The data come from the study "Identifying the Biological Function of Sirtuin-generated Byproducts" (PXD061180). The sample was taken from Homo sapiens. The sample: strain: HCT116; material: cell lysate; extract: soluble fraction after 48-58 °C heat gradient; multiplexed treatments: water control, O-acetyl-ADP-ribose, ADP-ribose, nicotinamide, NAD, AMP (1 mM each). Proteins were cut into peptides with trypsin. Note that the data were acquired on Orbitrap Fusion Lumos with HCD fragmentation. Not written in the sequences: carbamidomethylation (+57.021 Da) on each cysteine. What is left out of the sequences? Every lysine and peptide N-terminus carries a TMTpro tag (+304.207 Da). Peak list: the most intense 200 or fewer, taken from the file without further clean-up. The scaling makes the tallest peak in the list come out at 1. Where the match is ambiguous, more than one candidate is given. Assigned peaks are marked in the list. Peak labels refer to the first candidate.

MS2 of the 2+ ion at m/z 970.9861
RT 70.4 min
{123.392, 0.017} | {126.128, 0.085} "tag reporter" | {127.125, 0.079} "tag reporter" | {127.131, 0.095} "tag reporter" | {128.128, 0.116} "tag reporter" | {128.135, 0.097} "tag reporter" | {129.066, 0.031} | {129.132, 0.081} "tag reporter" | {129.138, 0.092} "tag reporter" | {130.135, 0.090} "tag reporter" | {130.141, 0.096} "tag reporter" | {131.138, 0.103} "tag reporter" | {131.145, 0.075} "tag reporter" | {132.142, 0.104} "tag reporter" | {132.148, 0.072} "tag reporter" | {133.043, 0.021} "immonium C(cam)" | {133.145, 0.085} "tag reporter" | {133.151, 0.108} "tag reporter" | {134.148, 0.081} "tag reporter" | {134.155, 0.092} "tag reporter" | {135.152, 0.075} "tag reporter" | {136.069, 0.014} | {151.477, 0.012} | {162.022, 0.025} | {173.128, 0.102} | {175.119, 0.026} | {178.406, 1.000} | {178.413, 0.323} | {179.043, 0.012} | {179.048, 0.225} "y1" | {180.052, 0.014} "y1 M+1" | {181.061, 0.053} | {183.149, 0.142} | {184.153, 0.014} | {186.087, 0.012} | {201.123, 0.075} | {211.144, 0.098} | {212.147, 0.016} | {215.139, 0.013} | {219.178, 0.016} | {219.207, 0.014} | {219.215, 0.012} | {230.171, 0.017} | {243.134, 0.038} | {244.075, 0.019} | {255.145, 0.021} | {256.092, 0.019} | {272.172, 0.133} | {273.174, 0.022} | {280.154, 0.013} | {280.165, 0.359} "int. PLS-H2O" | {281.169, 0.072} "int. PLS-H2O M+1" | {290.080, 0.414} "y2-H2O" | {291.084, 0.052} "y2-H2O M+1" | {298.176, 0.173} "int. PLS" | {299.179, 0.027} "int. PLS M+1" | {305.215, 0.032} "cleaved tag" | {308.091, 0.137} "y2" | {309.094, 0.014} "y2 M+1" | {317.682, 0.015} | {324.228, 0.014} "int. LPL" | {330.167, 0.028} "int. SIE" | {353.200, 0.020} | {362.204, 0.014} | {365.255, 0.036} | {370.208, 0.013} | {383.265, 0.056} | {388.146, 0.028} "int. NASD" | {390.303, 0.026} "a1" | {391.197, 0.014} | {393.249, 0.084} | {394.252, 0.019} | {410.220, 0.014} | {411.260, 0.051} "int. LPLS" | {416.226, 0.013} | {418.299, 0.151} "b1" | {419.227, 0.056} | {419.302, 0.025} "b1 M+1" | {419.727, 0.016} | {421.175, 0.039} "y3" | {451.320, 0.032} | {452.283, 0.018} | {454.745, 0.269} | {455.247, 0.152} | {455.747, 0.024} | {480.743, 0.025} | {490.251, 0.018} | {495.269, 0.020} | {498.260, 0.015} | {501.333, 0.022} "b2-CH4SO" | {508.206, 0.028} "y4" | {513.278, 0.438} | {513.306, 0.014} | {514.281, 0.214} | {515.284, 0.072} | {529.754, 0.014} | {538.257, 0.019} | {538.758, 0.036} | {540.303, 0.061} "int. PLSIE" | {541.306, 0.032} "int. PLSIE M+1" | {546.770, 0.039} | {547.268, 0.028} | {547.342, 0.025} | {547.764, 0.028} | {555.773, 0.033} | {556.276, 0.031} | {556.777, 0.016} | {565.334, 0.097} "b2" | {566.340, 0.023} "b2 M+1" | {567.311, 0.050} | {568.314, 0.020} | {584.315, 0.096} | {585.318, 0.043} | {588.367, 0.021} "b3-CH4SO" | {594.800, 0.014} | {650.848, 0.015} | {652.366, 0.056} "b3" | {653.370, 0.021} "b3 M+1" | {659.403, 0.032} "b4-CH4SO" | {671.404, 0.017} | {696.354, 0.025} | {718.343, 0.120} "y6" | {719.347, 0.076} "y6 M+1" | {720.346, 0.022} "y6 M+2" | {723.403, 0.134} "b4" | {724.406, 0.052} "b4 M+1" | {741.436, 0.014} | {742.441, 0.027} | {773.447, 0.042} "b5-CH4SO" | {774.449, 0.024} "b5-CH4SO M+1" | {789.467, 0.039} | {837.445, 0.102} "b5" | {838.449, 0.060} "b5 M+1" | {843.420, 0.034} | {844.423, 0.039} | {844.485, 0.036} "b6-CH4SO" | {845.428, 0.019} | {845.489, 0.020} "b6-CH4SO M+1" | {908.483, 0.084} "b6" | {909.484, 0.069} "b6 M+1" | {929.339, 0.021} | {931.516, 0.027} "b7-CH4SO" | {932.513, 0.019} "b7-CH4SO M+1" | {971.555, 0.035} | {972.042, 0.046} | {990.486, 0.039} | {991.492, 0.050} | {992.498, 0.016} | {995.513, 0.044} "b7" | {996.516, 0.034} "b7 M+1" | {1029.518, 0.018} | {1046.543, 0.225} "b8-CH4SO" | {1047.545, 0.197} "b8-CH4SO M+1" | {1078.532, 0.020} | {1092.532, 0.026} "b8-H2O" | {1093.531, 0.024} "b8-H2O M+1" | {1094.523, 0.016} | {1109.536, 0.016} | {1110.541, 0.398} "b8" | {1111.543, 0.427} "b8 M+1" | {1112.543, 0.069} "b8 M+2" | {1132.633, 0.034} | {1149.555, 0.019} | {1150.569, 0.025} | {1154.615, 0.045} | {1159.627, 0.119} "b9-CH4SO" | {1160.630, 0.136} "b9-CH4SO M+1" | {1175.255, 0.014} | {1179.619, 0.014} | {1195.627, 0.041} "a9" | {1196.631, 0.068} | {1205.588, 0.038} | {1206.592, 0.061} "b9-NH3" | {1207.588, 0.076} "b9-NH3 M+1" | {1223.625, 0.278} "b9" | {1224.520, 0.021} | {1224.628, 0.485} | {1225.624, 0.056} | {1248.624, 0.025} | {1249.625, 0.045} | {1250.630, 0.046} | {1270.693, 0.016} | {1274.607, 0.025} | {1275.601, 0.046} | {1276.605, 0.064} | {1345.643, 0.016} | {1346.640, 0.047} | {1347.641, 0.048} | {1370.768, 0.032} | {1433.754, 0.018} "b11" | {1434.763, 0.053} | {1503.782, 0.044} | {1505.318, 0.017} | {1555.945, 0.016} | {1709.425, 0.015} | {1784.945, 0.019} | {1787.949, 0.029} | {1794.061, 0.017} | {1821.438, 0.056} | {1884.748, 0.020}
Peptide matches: {"LM[Oxidation]SANASDLPLSIEC": "99%"}
PTMs: oxidation on M2
Monoisotopic mass: 1939.9556 Da
Precursor mass error: +1.1 ppm
Intensity explained: 52%
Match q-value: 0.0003
Taxon: Homo sapiens
Measured neutral mass: 1939.958 Da
Specificity: one end was not made by the enzyme
Order not fixed by the main ion series: P10-L11